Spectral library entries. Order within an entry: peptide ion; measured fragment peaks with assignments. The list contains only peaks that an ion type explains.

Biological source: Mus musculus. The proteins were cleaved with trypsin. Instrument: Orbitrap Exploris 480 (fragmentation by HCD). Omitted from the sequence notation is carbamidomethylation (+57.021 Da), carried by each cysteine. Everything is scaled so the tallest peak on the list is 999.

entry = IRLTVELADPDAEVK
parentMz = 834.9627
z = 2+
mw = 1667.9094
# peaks
	102.055,42 immonium E
	129.102,109 y1-H2O
	130.086,98 y1-NH3
	147.113,219 y1
	213.087,119 int DP
	246.181,227 y2
	253.165,52 b2-NH3
	284.124,84 int ADP
	328.113,45 int DPD
	357.213,44 y3-H2O
	413.166,150 int PDAE
	446.262,149 y4
	512.235,62 int PDAEV
	647.849,45 b12(2+)
	658.341,440 y6
	712.441,94 b6
	896.558,111 b8
	1011.583,999 b9
	1223.663,182 b11
	1294.704,72 b12
	1423.748,190 b13
	1522.806,40 b14
Conf.: 0.99

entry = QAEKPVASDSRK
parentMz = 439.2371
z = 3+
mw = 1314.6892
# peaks
	101.071,149 a1
	102.055,186 immonium E
	129.102,824 y1-H2O
	169.134,382 int PV-CO
	182.093,190 b2-H2O
	183.076,173 b2-NH3
	197.128,127 int PV
	268.646,136 b5-H2O(2+)
	296.656,297 y5(2+)
	311.137,111 b3-H2O
	312.121,117 b3-NH3
	390.246,807 y3
	430.233,241 y8(2+)
	433.235,491 parent-H2O(3+)
	505.274,383 y4
	537.262,278 b5-NH3
	592.304,954 y5
	636.336,344 b6-NH3
	663.342,999 y6
	762.410,188 y7
	859.463,293 y8
Conf.: 0.99

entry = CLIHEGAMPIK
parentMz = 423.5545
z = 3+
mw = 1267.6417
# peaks
	102.055,218 immonium E
	104.053,750 immonium M
	110.071,858 immonium H
	129.102,670 y1-H2O
	130.086,827 y1-NH3
	133.043,404 a1
	147.113,999 y1
	179.129,145 y3(2+)
	183.149,570 int PI-CO
	211.144,232 int PI
	229.100,329 int MP
	246.127,923 a2
	251.152,261 int IH
	260.198,178 y2
	274.121,162 b2
	355.669,146 b6(2+)
	357.250,758 y3
	382.184,136 b7-H2O(2+)
	391.185,143 b7(2+)
	441.728,560 y8(2+)
	616.347,246 y6
	745.392,292 y7
	781.368,622 b7
	912.406,188 b8
Conf.: 0.99